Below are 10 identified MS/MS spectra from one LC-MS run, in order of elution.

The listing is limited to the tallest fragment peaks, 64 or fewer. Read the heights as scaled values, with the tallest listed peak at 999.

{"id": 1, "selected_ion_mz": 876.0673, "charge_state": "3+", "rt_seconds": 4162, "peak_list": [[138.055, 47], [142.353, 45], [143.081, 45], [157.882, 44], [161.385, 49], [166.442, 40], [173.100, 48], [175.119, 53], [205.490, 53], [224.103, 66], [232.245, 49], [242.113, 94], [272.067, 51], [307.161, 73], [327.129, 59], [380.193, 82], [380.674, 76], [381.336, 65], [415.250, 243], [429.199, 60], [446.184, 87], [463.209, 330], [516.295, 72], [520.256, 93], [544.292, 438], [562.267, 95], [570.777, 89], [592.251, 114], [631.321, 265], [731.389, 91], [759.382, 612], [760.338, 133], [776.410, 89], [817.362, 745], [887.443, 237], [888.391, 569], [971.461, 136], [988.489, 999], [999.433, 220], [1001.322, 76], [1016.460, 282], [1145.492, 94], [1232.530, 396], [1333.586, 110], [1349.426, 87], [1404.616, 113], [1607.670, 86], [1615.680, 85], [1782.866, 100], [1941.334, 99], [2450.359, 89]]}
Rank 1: (tmt)-GQESQQM(ox)STATSEQAGPAEQC(cam)R - 90%
Backbone bonds with an ion: 16 of 21
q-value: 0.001
Precursor neutral mass: 2625.180 Da
Order taken from the database: G1-Q2, M7-T9, P17-A18, Q20-C21
Assignments: 175.119 -> y1 | 380.674 -> y6²⁺ | 415.250 -> b2 | 446.184 -> y3-NH3 | 463.209 -> y3 | 516.295 -> a3 | 544.292 -> b3 | 592.251 -> y4 | 631.321 -> b4 | 731.389 -> a5 | 759.382 -> b5 | 760.338 -> y6 | 817.362 -> y7 | 887.443 -> b6 | 888.391 -> y8 | 999.433 -> y9-NH3 | 1016.460 -> y9 | 1145.492 -> y10 | 1232.530 -> y11 | 1333.586 -> y12 | 1404.616 -> y13

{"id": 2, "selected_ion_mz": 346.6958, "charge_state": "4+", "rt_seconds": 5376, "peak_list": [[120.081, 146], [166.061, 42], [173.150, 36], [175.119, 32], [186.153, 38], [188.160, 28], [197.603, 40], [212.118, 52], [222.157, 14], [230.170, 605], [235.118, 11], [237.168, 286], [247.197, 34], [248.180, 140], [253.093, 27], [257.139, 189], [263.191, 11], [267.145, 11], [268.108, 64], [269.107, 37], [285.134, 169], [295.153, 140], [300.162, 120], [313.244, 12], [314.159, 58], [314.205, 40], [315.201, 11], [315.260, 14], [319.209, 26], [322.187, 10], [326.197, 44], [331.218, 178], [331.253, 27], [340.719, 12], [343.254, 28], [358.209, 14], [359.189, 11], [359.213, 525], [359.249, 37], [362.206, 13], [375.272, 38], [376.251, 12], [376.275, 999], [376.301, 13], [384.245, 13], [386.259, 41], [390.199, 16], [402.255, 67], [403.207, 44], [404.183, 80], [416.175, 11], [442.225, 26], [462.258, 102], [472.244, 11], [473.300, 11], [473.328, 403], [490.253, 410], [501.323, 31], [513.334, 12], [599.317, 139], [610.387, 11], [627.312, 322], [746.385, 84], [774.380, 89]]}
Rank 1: (tmt)-EMHFHPK(tmt) - 99%
Backbone bonds with an ion: 6 of 6
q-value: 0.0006
Precursor neutral mass: 1382.754 Da
Order taken from the database: none
Assignments: 120.081 -> F immonium | 230.170 -> cleaved tag | 235.118 -> int. HP | 237.168 -> y2²⁺ | 257.139 -> int. HF-CO | 269.107 -> int. MH | 285.134 -> int. HF | 314.159 -> b3²⁺ | 331.218 -> a1 | 359.213 -> b1 | 359.249 -> y1-NH3 | 376.275 -> y1 | 416.175 -> int. MHF | 462.258 -> a2 | 472.244 -> b2-H2O | 473.328 -> y2 | 490.253 -> b2 | 599.317 -> a3 | 610.387 -> y3 | 627.312 -> b3 | 746.385 -> a4 | 774.380 -> b4

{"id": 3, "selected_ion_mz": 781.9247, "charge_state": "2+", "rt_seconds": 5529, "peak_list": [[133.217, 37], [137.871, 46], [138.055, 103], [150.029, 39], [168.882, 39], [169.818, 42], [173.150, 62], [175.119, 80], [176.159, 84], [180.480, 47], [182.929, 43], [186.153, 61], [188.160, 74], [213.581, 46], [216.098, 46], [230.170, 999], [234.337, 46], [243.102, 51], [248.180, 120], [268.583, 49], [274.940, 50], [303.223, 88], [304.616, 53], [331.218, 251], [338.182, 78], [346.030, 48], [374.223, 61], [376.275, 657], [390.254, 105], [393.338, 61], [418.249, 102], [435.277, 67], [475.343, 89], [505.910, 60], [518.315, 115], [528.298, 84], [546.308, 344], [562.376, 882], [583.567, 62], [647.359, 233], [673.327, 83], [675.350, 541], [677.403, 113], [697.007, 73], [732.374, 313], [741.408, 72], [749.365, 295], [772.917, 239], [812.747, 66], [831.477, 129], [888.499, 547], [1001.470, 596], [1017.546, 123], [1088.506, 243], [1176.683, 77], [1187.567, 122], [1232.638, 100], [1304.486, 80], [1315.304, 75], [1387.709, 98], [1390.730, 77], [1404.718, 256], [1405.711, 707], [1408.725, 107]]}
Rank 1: (tmt)-TSQEGPGDSVK(tmt) - 99%
Backbone bonds with an ion: 9 of 10
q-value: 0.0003
Precursor neutral mass: 1561.835 Da
Order taken from the database: P6-G7
Assignments: 216.098 -> int. SQ | 230.170 -> cleaved tag | 303.223 -> a1 | 331.218 -> b1 | 376.275 -> y1 | 390.254 -> a2 | 418.249 -> b2 | 475.343 -> y2 | 518.315 -> a3 | 528.298 -> b3-H2O | 546.308 -> b3 | 562.376 -> y3 | 647.359 -> a4 | 675.350 -> b4 | 677.403 -> y4 | 732.374 -> b5 | 772.917 -> parent-H2O²⁺ | 831.477 -> y6 | 888.499 -> y7 | 1001.470 -> b8 | 1017.546 -> y8 | 1088.506 -> b9 | 1187.567 -> b10 | 1232.638 -> y10

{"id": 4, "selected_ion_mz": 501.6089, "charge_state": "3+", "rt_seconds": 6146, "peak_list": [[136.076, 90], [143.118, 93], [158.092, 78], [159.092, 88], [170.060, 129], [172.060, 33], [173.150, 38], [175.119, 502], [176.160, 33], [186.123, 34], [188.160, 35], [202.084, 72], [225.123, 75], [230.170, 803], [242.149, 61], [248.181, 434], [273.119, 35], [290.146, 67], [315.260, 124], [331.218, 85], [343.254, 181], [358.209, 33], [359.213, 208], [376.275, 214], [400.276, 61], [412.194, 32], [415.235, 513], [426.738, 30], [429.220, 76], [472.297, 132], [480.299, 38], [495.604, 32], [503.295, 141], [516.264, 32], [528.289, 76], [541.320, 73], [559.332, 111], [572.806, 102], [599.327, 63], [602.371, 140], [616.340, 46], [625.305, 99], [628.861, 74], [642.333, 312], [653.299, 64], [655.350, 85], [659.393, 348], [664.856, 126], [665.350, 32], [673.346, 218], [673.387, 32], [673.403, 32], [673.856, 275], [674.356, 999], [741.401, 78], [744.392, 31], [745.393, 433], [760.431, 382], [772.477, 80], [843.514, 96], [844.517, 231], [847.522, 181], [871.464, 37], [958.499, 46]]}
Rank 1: (tmt)-ELSDAVNVRDR - 99%
Backbone bonds with an ion: 8 of 10
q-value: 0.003
Precursor neutral mass: 1501.805 Da
Order taken from the database: V6-N7, V8-R9
Assignments: 158.092 -> y1-NH3 | 175.119 -> y1 | 230.170 -> cleaved tag | 273.119 -> y2-NH3 | 290.146 -> y2 | 331.218 -> a1 | 359.213 -> b1 | 415.235 -> y7²⁺ | 429.220 -> y3-NH3 | 472.297 -> b2 | 495.604 -> parent-H2O³⁺ | 516.264 -> y9²⁺ | 528.289 -> y4-NH3 | 541.320 -> b3-H2O | 559.332 -> b3 | 572.806 -> y10²⁺ | 642.333 -> y5-NH3 | 664.856 -> b10²⁺ | 674.356 -> b4 | 741.401 -> y6-NH3 | 745.393 -> b5 | 958.499 -> b7

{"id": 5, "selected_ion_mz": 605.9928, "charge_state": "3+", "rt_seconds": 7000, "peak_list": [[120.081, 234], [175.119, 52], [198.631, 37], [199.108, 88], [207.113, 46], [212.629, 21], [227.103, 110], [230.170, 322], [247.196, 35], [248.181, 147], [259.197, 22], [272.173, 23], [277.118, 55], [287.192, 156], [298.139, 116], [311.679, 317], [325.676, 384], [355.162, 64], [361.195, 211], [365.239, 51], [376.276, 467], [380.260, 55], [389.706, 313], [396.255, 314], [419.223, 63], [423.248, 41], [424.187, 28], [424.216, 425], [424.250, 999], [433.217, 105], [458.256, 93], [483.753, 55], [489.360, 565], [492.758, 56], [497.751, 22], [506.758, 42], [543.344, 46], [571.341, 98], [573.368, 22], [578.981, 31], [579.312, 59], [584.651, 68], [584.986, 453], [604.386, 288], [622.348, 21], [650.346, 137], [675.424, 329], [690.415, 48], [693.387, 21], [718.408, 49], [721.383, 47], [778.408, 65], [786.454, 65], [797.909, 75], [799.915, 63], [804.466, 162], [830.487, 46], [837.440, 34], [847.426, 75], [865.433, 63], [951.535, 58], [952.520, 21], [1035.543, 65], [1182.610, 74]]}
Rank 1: (tmt)-GHPEAGSFEADLK(tmt) - 99%
Backbone bonds with an ion: 11 of 12
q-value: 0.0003
Precursor neutral mass: 1814.957 Da
Order taken from the database: P3-E4
Assignments: 120.081 -> F immonium | 199.108 -> int. PE-CO | 212.629 -> b2²⁺ | 227.103 -> int. PE | 230.170 -> cleaved tag | 259.197 -> a1 | 277.118 -> int. FE | 287.192 -> b1 | 298.139 -> int. PEA | 325.676 -> b4²⁺ | 355.162 -> int. PEAG | 361.195 -> b5²⁺ | 376.276 -> y1 | 389.706 -> b6²⁺ | 396.255 -> a2 | 424.216 -> b7-H2O²⁺ | 424.250 -> b2 | 433.217 -> b7²⁺ | 489.360 -> y2 | 497.751 -> b8-H2O²⁺ | 506.758 -> b8²⁺ | 604.386 -> y3 | 622.348 -> a4 | 650.346 -> b4 | 675.424 -> y4 | 693.387 -> a5 | 721.383 -> b5 | 778.408 -> b6 | 786.454 -> y5-H2O | 804.466 -> y5 | 837.440 -> a7 | 847.426 -> b7-H2O | 865.433 -> b7 | 951.535 -> y6

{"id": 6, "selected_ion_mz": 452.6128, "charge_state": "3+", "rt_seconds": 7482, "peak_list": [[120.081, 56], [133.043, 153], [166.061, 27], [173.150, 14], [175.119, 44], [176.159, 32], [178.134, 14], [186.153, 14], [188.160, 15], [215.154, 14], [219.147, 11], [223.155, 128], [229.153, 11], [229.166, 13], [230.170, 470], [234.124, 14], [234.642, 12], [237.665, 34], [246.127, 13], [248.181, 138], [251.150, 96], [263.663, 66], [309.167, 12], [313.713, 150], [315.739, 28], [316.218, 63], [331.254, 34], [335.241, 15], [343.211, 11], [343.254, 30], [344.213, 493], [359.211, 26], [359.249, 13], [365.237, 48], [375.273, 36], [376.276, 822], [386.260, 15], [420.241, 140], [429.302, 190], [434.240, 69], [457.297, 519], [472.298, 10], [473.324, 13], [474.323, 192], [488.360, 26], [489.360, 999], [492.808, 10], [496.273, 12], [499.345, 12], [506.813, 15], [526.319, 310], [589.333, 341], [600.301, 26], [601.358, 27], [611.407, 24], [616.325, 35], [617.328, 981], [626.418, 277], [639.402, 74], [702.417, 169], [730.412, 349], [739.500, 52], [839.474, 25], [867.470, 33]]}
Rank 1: (tmt)-NLC(cam)LHLK(tmt) - 99%
Backbone bonds with an ion: 6 of 6
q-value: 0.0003
Precursor neutral mass: 1354.817 Da
Order taken from the database: none
Assignments: 133.043 -> C(cam) immonium | 223.155 -> int. LH-CO | 230.170 -> cleaved tag | 251.150 -> int. LH | 313.713 -> y3²⁺ | 316.218 -> a1 | 344.213 -> b1 | 359.249 -> y1-NH3 | 376.276 -> y1 | 429.302 -> a2 | 434.240 -> b5²⁺ | 457.297 -> b2 | 489.360 -> y2 | 506.813 -> y6²⁺ | 589.333 -> a3 | 600.301 -> b3-NH3 | 617.328 -> b3 | 626.418 -> y3 | 702.417 -> a4 | 730.412 -> b4 | 739.500 -> y4 | 839.474 -> a5 | 867.470 -> b5

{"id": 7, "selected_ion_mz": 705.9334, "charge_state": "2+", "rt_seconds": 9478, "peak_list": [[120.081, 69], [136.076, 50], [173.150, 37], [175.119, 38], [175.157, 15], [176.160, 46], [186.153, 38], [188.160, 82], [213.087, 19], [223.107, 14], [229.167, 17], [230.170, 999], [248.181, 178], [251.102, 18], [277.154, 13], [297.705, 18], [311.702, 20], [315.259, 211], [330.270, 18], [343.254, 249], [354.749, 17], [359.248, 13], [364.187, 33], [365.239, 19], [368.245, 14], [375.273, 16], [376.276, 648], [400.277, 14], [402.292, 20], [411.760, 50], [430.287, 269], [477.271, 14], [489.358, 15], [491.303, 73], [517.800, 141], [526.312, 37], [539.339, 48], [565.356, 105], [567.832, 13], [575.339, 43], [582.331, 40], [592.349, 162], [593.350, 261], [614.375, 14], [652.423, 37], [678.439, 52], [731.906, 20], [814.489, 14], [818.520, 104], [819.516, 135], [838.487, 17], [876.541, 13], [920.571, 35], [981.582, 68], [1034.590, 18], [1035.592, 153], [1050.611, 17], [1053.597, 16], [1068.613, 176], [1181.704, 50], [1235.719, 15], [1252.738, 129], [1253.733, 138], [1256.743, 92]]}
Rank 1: (tmt)-ISYLLTDK(tmt) - 99%
Backbone bonds with an ion: 6 of 7
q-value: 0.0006
Precursor neutral mass: 1409.852 Da
Order taken from the database: none
Assignments: 136.076 -> Y immonium | 223.107 -> int. SY-CO | 230.170 -> cleaved tag | 251.102 -> int. SY | 277.154 -> int. YL | 315.259 -> a1 | 343.254 -> b1 | 359.248 -> y1-NH3 | 364.187 -> int. SYL | 376.276 -> y1 | 402.292 -> a2 | 430.287 -> b2 | 477.271 -> int. SYLL | 491.303 -> y2 | 565.356 -> a3 | 575.339 -> b3-H2O | 592.349 -> y3 | 593.350 -> b3 | 818.520 -> y5 | 819.516 -> b5 | 920.571 -> b6 | 981.582 -> y6 | 1035.592 -> b7 | 1050.611 -> y7-H2O | 1068.613 -> y7

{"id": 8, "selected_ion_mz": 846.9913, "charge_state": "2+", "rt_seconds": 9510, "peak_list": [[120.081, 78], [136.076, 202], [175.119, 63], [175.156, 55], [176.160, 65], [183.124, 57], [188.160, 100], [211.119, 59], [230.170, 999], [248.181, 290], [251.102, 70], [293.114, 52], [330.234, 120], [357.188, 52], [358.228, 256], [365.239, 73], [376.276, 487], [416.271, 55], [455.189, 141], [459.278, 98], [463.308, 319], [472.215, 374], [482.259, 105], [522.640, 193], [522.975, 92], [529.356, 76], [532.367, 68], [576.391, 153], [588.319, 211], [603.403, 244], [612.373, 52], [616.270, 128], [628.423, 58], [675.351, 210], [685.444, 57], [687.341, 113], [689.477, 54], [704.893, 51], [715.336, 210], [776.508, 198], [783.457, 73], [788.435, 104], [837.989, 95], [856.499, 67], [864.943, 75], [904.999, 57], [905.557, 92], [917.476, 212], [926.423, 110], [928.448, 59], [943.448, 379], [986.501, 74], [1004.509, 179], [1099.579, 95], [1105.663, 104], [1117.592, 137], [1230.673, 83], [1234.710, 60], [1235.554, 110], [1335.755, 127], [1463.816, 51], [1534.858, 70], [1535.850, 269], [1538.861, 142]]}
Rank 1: (tmt)-QTESLESLLSK(tmt) - 99%
Backbone bonds with an ion: 10 of 10
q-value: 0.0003
Precursor neutral mass: 1691.968 Da
Order taken from the database: none
Assignments: 230.170 -> cleaved tag | 330.234 -> a1 | 358.228 -> b1 | 376.276 -> y1 | 459.278 -> b2 | 463.308 -> y2 | 576.391 -> y3 | 588.319 -> b3 | 675.351 -> b4 | 689.477 -> y4 | 776.508 -> y5 | 788.435 -> b5 | 837.989 -> parent-H2O²⁺ | 905.557 -> y6 | 917.476 -> b6 | 986.501 -> b7-H2O | 1004.509 -> b7 | 1099.579 -> b8-H2O | 1105.663 -> y8 | 1117.592 -> b8 | 1230.673 -> b9 | 1234.710 -> y9 | 1335.755 -> y10

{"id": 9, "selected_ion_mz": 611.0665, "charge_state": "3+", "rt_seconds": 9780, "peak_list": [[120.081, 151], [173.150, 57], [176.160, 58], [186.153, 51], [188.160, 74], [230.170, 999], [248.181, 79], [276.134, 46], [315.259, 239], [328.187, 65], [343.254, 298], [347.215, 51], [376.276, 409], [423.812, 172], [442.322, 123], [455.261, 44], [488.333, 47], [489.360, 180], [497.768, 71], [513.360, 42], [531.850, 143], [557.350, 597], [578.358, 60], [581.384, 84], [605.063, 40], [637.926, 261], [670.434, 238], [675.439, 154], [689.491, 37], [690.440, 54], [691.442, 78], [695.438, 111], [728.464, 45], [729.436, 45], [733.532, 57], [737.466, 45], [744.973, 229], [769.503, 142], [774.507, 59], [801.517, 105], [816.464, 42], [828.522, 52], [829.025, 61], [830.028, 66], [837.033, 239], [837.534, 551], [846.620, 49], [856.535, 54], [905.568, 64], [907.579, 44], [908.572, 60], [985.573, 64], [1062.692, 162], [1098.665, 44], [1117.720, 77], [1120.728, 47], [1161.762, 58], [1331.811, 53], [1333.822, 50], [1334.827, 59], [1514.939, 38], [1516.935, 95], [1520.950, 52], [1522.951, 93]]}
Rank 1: (tmt)-IVDLVSELK(tmt)K(tmt) - 99%
Backbone bonds with an ion: 9 of 9
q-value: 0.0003
Precursor neutral mass: 1830.178 Da
Order taken from the database: none
Assignments: 230.170 -> cleaved tag | 315.259 -> a1 | 328.187 -> int. VDL | 343.254 -> b1 | 376.276 -> y1 | 423.812 -> y3²⁺ | 442.322 -> b2 | 488.333 -> y4²⁺ | 531.850 -> y5²⁺ | 557.350 -> b3 | 581.384 -> y6²⁺ | 605.063 -> parent-H2O³⁺ | 637.926 -> y7²⁺ | 670.434 -> b4 | 695.438 -> y8²⁺ | 728.464 -> b9²⁺ | 733.532 -> y2 | 744.973 -> y9²⁺ | 769.503 -> b5 | 846.620 -> y3 | 856.535 -> b6 | 985.573 -> b7 | 1062.692 -> y5 | 1098.665 -> b8 | 1161.762 -> y6

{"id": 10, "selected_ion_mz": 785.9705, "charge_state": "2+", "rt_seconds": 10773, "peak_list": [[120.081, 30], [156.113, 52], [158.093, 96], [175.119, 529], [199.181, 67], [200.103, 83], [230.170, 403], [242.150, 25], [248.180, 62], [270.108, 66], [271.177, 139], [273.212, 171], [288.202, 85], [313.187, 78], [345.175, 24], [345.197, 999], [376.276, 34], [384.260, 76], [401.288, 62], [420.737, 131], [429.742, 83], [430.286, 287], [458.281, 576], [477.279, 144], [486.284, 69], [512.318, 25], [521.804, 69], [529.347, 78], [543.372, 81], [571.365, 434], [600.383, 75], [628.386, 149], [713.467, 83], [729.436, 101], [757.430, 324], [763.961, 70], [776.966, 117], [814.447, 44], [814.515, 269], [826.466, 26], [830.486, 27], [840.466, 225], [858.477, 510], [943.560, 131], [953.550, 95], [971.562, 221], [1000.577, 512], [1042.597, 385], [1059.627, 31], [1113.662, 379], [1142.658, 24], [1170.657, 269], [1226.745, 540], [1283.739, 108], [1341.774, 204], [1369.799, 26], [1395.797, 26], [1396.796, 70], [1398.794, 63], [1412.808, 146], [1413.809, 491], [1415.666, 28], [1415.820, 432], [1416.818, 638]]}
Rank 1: (tmt)-DLLGETLAQLIR - 99%
Backbone bonds with an ion: 11 of 11
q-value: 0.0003
Precursor neutral mass: 1569.926 Da
Order taken from the database: none
Assignments: 158.093 -> y1-NH3 | 175.119 -> y1 | 200.103 -> int. AQ | 230.170 -> cleaved tag | 242.150 -> int. QL | 271.177 -> y2-NH3 | 288.202 -> y2 | 313.187 -> int. LAQ | 345.197 -> b1 | 384.260 -> y3-NH3 | 401.288 -> y3 | 430.286 -> a2 | 458.281 -> b2 | 512.318 -> y4-NH3 | 529.347 -> y4 | 543.372 -> a3 | 571.365 -> b3 | 600.383 -> y5 | 628.386 -> b4 | 713.467 -> y6 | 729.436 -> a5 | 757.430 -> b5 | 776.966 -> parent-H2O²⁺ | 814.515 -> y7 | 830.486 -> a6 | 840.466 -> b6-H2O | 858.477 -> b6 | 943.560 -> y8 | 953.550 -> b7-H2O | 971.562 -> b7 | 1000.577 -> y9 | 1042.597 -> b8 | 1113.662 -> y10 | 1142.658 -> a9 | 1170.657 -> b9 | 1226.745 -> y11 | 1283.739 -> b10

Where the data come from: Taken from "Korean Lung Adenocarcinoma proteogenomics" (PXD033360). Source organism: Homo sapiens. Sample details: material: lung tissue; clinical group: never-smoker lung adenocarcinoma without EGFR or ALK alteration; extract: tryptic peptides, high-pH reversed-phase fraction, global proteome; fraction: 23. Digestion was done with trypsin. The measurements used Q Exactive as the mass spectrometer and HCD for fragmentation.